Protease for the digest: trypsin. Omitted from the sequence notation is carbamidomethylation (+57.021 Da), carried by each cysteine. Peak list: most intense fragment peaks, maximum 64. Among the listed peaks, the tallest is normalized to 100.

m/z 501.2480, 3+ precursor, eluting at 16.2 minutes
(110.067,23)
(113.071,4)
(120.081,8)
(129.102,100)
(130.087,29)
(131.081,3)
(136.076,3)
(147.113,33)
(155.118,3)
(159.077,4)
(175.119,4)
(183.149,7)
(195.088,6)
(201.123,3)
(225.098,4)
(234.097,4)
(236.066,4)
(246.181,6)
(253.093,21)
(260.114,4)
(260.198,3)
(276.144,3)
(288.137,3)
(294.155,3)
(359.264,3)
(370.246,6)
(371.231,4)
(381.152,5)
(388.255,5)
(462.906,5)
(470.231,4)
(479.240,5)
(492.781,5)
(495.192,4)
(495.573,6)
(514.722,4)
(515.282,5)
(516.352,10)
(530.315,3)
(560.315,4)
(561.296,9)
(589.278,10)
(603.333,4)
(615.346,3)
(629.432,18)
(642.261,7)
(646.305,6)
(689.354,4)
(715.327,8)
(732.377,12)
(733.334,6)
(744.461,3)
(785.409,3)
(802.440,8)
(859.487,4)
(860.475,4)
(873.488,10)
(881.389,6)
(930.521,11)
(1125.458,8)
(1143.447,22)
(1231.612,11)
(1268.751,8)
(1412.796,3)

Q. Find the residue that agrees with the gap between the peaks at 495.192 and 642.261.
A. The residue matching the gap of 147.069 is phenylalanine (F), residue mass 147.068.

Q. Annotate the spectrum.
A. y1 +K 147.113 | y2 +V 246.181 | y3 +I 359.264 | y5 +ED 603.333 | y6 +E 732.377 | y7 +K 860.475 | y9^2+ +NF 561.296 | y11^3+ +HQ 462.906 | b2 +DH 253.093 | b3 +Q 381.152 | b4 +N 495.192 | b5 +F 642.261 | b8^2+ +KEE 514.722 | y1-18 129.102 | y1-17 130.087 | b7-18 881.389 | b9-18 1125.458 | a2 225.098 | prec-17^3+ 495.573 | imm(F) 120.081

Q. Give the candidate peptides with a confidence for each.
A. DHQNFKEEDIVK, 99%